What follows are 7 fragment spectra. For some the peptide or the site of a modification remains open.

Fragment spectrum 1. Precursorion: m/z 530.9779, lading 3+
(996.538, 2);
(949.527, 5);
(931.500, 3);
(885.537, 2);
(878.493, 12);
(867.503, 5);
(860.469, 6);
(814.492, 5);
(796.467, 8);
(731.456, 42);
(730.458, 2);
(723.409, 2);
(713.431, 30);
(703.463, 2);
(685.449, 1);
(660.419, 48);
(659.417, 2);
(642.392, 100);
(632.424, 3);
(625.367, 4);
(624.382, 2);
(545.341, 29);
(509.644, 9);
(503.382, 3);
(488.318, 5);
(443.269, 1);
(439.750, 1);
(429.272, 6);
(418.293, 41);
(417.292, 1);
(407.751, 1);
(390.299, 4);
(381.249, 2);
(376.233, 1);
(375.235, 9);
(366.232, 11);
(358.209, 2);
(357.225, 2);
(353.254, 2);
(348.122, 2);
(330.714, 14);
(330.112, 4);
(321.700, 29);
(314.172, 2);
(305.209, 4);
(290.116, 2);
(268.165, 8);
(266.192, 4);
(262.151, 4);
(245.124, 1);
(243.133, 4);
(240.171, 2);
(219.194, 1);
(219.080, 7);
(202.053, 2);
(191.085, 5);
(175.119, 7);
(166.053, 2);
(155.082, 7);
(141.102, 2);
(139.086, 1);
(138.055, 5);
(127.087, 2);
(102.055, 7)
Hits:
* (+304.21)-LLEAM(+15.99)APGIISR - near certain, 99%
Explained peaks:
- 175.12: y1
- 262.15: y2
- 375.24: y3
- 488.32: y4
- 545.34: y5
- 642.39: y6
- 321.70: y6++
- 713.43: y7
- 860.47: y8
- 931.50: y9
- 418.29: b1
- 660.42: b3
- 731.46: b4
- 878.49: b5
- 949.53: b6
- 245.12: y2-NH3
- 357.23: y3-H2O
- 358.21: y3-NH3
- 624.38: y6-H2O
- 625.37: y6-NH3
- 796.47: y8-CH4SO
- 867.50: y9-CH4SO
- 814.49: b5-CH4SO
- 885.54: b6-CH4SO
- 390.30: a1
- 503.38: a2
- 632.42: a3
- 703.46: a4
- 509.64: parent-CH4SO+++
- 127.09: int PG-CO
- 155.08: int PG
- 191.09: int AM(+15.99)-CO
- 219.08: int AM(+15.99)
- 243.13: int LE
- 268.17: int PGI
- 290.12: int AM(+15.99)A
- 314.17: int LEA
- 330.11: int EAM(+15.99)-H2O
- 348.12: int EAM(+15.99)
- 381.25: int PGII
- 102.06: imm. E

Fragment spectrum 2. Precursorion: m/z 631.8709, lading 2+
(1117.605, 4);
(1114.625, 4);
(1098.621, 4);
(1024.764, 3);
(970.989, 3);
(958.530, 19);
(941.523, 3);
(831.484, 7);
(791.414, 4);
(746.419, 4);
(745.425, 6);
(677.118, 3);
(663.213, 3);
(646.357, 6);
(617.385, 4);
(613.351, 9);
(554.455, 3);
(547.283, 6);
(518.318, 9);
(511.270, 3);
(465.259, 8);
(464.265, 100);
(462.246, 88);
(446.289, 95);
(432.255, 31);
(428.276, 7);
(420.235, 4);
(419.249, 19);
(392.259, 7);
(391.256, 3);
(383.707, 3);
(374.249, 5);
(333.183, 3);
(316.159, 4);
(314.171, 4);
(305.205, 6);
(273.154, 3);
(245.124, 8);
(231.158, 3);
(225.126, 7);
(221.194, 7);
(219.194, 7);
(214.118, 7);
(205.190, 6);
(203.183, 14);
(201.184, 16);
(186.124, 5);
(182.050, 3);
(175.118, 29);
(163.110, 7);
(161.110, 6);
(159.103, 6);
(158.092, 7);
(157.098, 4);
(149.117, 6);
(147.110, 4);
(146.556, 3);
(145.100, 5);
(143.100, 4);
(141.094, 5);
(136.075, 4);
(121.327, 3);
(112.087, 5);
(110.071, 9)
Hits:
* (+304.21)-NVVVDVASR - near certain, 99%
Explained peaks:
- 175.12: y1
- 333.18: y3
- 432.26: y4
- 547.28: y5
- 646.36: y6
- 745.43: y7
- 419.25: b1
- 518.32: b2
- 617.39: b3
- 831.48: b5
- 158.09: y1-NH3
- 245.12: y2-NH3
- 316.16: y3-NH3
- 391.26: a1
- 314.17: int VVD
- 112.09: imm. R-NH3

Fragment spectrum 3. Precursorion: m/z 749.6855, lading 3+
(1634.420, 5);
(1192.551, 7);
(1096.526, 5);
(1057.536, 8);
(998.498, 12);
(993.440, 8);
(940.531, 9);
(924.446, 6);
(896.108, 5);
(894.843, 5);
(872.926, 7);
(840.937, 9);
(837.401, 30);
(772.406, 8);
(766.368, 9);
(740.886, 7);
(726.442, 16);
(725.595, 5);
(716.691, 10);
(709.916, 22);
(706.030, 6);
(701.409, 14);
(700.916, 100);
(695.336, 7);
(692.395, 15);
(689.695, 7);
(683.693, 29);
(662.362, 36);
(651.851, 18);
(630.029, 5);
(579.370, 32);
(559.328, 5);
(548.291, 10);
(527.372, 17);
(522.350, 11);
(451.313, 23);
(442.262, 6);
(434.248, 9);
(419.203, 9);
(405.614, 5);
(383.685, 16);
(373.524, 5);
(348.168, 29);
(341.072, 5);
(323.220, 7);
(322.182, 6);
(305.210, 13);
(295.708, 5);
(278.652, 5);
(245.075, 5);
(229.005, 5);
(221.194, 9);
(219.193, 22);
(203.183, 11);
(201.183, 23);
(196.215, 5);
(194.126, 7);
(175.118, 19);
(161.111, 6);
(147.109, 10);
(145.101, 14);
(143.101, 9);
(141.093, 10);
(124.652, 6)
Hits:
* (+304.21)-ENM(+15.99)AASS(+79.97)VSDEFGAK(+304.21) - likely, 75%
* (+304.21)-ENM(+15.99)AAS(+79.97)SVSDEFGAK(+304.21) - long shot, 20%
* (+304.21)-ENM(+15.99)AASSVS(+79.97)DEFGAK(+304.21) - long shot, 5%
Too few site-determining ions to place the modification firmly.
Explained peaks for the first candidate:
- 451.31: y1
- 522.35: y2
- 579.37: y3
- 726.44: y4
- 1057.54: y7
- 434.25: b1
- 548.29: b2
- 695.34: b3
- 766.37: b4
- 837.40: b5
- 924.45: b6
- 993.44: b7-H3PO4
- 305.21: whole tag

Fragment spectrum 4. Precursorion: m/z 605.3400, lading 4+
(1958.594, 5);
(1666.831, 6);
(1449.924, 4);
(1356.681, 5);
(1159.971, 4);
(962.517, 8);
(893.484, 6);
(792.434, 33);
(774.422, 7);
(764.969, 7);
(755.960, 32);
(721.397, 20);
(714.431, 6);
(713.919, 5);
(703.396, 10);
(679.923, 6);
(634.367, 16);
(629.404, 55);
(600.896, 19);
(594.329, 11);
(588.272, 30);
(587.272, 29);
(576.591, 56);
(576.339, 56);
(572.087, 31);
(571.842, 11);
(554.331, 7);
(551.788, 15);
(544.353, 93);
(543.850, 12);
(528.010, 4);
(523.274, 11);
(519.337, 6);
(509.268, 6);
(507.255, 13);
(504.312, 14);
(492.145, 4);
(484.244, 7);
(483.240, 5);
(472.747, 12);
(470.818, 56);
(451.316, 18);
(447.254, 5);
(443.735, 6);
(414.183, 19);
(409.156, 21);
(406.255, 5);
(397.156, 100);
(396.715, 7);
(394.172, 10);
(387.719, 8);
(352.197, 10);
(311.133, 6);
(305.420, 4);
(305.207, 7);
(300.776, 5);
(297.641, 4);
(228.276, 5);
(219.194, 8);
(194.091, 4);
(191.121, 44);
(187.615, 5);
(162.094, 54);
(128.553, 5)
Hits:
* (+304.21)-TLDSATS(+79.97)TGIFGK(+304.21)K(+304.21) - very likely, 90%
* (+304.21)-TLDSATST(+79.97)GIFGK(+304.21)K(+304.21) - long shot, 5%
Too few site-determining ions to place the modification firmly.
Explained peaks for the first candidate:
- 451.32: y1
- 470.82: y3++
- 544.35: y4++
- 600.90: y5++
- 629.40: y6++
- 679.92: y7++
- 406.26: b1
- 519.34: b2
- 634.37: b3
- 721.40: b4
- 792.43: b5
- 893.48: b6
- 714.43: y8-H3PO4++
- 764.97: y9-H3PO4++
- 703.40: b4-H2O
- 774.42: b5-H2O
- 962.52: b7-H3PO4

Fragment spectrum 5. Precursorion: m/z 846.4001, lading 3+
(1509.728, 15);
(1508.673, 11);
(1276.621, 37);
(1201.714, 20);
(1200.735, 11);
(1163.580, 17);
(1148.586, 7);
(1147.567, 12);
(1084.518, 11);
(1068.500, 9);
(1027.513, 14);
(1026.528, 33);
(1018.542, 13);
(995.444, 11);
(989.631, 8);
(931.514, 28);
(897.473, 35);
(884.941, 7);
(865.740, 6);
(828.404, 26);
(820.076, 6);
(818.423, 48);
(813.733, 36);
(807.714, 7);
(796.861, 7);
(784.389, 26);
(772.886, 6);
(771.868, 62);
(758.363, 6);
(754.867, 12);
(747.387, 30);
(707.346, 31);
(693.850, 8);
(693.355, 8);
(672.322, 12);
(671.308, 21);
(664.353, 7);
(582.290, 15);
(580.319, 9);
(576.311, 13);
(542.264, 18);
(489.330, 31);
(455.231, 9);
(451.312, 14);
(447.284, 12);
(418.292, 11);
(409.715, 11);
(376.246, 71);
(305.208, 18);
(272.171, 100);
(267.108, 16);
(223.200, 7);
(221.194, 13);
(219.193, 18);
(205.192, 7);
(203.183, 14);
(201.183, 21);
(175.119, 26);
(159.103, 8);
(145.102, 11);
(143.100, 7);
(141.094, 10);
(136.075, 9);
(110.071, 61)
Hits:
* (+304.21)-AAEGNAISEEHELIESGGS(+79.97)PR - near certain, 98%
Explained peaks:
- 175.12: y1
- 272.17: y2
- 995.44: y9
- 376.25: b1
- 447.28: b2
- 747.39: b5
- 818.42: b6
- 931.51: b7
- 1018.54: b8
- 1147.57: b9
- 1276.62: b10
- 707.35: b11++
- 771.87: b12++
- 828.40: b13++
- 884.94: b14++
- 455.23: y5-H3PO4
- 542.26: y6-H3PO4
- 671.31: y7-H3PO4
- 784.39: y8-H3PO4
- 897.47: y9-H3PO4
- 1026.53: y10-H3PO4
- 1163.58: y11-H3PO4
- 582.29: y11-H3PO4++
- 1508.67: y14-H3PO4
- 1084.52: b19-H3PO4++
- 813.73: parent-H3PO4+++
- 267.11: int EH
- 110.07: imm. H
- 305.21: whole tag

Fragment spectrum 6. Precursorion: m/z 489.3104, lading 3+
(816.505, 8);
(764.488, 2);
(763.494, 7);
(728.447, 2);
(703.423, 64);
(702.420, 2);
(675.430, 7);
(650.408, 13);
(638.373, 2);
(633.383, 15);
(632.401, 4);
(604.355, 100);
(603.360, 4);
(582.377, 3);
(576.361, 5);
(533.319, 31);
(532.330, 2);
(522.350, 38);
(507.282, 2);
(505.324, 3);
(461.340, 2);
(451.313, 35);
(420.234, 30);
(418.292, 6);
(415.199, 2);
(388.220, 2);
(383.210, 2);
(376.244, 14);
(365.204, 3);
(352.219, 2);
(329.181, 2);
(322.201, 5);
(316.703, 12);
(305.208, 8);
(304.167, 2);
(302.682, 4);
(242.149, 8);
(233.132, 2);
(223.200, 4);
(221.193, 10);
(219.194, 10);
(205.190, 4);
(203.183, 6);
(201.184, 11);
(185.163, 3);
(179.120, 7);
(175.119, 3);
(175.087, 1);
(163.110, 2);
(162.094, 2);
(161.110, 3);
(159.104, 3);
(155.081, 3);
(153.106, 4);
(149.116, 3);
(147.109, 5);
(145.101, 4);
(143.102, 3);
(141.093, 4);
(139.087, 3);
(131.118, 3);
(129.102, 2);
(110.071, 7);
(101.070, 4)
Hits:
* (+304.21)-DIAVIQAK(+304.21) - near certain, 99%
Explained peaks:
- 451.31: y1
- 522.35: y2
- 650.41: y3
- 763.49: y4
- 420.23: b1
- 533.32: b2
- 604.36: b3
- 703.42: b4
- 816.51: b5
- 632.40: y3-H2O
- 633.38: y3-NH3
- 505.32: a2
- 576.36: a3
- 675.43: a4
- 242.15: int IQ
- 101.07: imm. Q
- 305.21: whole tag

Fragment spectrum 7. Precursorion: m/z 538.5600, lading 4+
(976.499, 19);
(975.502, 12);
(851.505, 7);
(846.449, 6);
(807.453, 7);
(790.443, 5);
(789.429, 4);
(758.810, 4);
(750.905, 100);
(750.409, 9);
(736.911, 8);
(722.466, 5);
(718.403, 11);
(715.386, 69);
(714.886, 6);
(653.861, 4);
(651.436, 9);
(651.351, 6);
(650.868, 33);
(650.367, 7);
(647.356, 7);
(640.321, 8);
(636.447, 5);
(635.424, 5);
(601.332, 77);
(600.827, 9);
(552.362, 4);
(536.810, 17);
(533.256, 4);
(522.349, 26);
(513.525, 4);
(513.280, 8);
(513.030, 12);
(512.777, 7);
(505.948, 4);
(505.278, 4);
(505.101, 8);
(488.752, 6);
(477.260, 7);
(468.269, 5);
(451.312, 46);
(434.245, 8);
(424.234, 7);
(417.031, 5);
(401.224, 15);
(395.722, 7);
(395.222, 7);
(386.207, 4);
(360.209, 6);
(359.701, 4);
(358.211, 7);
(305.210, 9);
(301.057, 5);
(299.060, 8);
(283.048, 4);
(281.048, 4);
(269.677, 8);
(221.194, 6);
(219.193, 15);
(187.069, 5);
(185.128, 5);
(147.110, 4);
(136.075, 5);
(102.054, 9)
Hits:
* (+304.21)-YGDK(+304.21)EVEAISK(+304.21) - very likely, 90%
Explained peaks:
- 451.31: y1
- 269.68: y2++
- 651.44: y3
- 722.47: y4
- 851.51: y5
- 468.27: b1
- 640.32: b3
- 536.81: b4++
- 601.33: b5++
- 650.87: b6++
- 715.39: b7++
- 750.91: b8++
- 807.45: b9++
- 185.13: int AI
- 102.05: imm. E
- 136.08: imm. Y
- 305.21: whole tag

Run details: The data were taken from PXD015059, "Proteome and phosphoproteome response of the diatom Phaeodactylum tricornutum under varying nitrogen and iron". Sampled organism(s): Phaeodactylum tricornutum. Proteins were subjected to digestion with trypsin. For these measurements the instrument was LTQ Orbitrap Velos.